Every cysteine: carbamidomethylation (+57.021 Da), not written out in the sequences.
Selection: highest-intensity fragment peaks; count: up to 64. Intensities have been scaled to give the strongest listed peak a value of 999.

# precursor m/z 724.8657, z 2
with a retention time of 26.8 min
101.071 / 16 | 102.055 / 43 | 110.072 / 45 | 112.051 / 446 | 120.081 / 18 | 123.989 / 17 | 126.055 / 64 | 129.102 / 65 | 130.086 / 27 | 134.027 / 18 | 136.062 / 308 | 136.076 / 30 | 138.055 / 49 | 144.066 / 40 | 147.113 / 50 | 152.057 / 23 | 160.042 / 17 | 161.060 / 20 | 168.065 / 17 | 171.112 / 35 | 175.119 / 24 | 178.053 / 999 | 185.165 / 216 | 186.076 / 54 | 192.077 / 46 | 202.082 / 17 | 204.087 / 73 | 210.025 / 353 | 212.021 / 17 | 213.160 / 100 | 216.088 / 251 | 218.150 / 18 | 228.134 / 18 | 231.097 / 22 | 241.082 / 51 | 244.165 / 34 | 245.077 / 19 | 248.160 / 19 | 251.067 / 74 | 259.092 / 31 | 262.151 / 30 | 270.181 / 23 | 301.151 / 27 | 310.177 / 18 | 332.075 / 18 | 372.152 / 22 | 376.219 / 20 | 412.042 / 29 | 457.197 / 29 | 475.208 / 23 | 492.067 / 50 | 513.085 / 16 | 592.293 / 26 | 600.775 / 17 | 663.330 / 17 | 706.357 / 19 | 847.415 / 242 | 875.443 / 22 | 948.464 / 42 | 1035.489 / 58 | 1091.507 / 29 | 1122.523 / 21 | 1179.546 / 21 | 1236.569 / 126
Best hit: VLGGSSTPSASEGATK
Certainty: 99%
Modified residues: none
Theoretical neutral mass: 1447.7155 Da
Mass error: +1.0 ppm
Intensity explained: 24%
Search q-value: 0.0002
Protein match: ATP-grasp domain-containing protein (PLOB_00043097, A0ABN8MZB8)
Explained peaks:
* 102.055 = Imm-E
* 129.102 = y(1)-H2O
* 130.086 = y(1)-NH3
* 147.113 = y(1)
* 185.165 = a(2)
* 202.082 = int GGS
* 213.160 = b(2)
* 228.134 = int LGG
* 248.160 = y(2)
* 270.181 = b(3)
* 376.219 = y(4)
* 592.293 = y(6)
* 663.330 = y(7)
* 847.415 = y(9)
* 948.464 = y(10)
* 1035.489 = y(11)
* 1122.523 = y(12)
* 1179.546 = y(13)
* 1236.569 = y(14)

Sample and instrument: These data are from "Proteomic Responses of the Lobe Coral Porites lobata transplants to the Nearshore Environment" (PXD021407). The sample was taken from Porites lobata. Sample conditions: material: coral fragment; extract: host S9 post-mitochondrial protein fraction, tryptic digest. The protease here was trypsin. Mass spectrometer: Q Exactive. Fragmentation method: HCD.